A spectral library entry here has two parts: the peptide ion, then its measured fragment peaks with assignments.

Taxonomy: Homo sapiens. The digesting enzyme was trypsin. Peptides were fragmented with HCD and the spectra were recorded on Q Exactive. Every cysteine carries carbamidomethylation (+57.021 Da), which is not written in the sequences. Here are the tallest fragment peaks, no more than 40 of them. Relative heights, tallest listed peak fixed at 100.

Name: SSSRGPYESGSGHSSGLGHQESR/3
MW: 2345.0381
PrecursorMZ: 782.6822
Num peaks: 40
262.152 40 y2
519.254 13 y4
529.249 10 y10++
598.287 14
616.220 31
622.281 8
626.293 9 y12++
631.284 60
645.279 42 b13++
656.311 13 y5
680.294 22 b14-NH3++
688.795 53 b14++
713.332 55 y6
723.807 10 b15-NH3++
741.837 13 y15++
751.818 11 b16-H2O++
761.325 22
770.679 26
771.009 45
776.684 82 p-H2O+++
817.369 9 b17++
826.421 11 y7
846.877 9
864.382 12 b8
877.491 11
883.435 48 y8
900.412 10
914.397 9 b19++
965.432 12
970.475 76 y9
978.917 10
1042.953 8 b21++
1043.457 28
1057.505 100 y10
1067.484 10
1095.473 11 b11
1125.501 9
1152.495 86 b12
1215.475 9
2286.288 10
Assignment confidence: 99%